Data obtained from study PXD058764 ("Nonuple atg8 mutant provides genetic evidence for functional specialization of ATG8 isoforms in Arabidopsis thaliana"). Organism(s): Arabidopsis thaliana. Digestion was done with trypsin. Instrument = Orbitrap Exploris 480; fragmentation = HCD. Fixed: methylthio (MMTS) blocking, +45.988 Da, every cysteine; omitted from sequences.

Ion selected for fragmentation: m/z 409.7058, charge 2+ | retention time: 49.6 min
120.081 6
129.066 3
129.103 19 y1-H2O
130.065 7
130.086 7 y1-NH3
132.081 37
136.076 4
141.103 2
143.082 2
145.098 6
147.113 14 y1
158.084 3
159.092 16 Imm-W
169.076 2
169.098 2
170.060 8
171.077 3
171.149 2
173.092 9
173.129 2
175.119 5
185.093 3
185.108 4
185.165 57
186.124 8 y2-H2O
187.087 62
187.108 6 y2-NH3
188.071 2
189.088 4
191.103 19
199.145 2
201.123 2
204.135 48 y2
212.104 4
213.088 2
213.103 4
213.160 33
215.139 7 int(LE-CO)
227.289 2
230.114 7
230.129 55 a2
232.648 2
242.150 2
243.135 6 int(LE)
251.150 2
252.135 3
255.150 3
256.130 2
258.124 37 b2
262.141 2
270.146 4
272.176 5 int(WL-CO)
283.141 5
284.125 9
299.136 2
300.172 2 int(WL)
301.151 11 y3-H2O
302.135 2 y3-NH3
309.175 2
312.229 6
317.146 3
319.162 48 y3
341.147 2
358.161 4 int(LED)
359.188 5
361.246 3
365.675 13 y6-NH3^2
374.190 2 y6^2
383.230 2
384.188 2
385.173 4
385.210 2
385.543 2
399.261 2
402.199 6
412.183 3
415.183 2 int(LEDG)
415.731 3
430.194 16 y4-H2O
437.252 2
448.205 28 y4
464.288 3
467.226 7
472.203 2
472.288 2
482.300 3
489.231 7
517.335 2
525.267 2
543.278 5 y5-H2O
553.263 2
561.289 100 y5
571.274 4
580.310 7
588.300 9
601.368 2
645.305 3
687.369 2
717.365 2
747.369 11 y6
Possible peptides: {"AWLEDGK": 0.99}
Chemical formula: C37H55N9O12 | Calculated monoisotopic mass: 817.3970 Da | Matched intensity: 51% | Backbone bonds with an ion: 6 of 6 | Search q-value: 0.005 | From protein: Obg-like ATPase 1 (YchF1, Q9SA73) | Protein positions: 193-199 | Neutral mass: 817.397 Da | Stretches of unproven order: none